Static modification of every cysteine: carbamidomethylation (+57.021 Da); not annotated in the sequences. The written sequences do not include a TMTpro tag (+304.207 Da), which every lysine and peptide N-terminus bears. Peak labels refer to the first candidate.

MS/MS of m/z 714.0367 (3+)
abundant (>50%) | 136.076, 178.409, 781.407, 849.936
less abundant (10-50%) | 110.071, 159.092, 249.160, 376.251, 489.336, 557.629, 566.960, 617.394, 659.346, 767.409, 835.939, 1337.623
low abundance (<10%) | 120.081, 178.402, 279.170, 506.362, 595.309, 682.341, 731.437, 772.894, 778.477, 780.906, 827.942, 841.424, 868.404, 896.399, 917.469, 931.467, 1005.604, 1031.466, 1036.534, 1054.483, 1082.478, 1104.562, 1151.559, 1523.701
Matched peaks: y2 +LF at 279.170, y8 at 1036.534, y9 +D at 1151.559, y11 +GE at 1337.623, y12 +W at 1523.701, b1 +A at 376.251, b2 +I at 489.336, b3 +Q at 617.394, b7 at 1104.562, b9²⁺ +GR at 659.346, b11²⁺ +PF at 781.407, b12²⁺ +H at 849.936, b13²⁺ +Y at 931.467, b11-NH3²⁺ at 772.894, b12-NH3²⁺ at 841.424, immonium H at 110.071, immonium F at 120.081, immonium Y at 136.076, immonium W at 159.092
First choice: AIQWGEDGRPFHYLF (prob. 99%)
Modified residues: only the fixed ones; Molecular formula: C96[13C]7H143N23[15N]2O25; Calculated mass: 2139.0862 Da; Precursor error: +0.9 ppm; Share of listed intensity explained: 67%; Precursor neutral mass: 2139.088 Da; Termini: one end was not made by the enzyme; Stretches of unproven order: G5-E6, G8-R9, P10-F11, L14-F15

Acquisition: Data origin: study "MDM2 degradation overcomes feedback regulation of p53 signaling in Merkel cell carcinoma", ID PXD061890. Sample origin: Homo sapiens. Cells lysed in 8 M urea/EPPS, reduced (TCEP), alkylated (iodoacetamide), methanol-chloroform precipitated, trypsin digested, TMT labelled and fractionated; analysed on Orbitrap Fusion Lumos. Cleaved with trypsin. The fragmentation method was HCD, and the measurements were made on Orbitrap Fusion Lumos.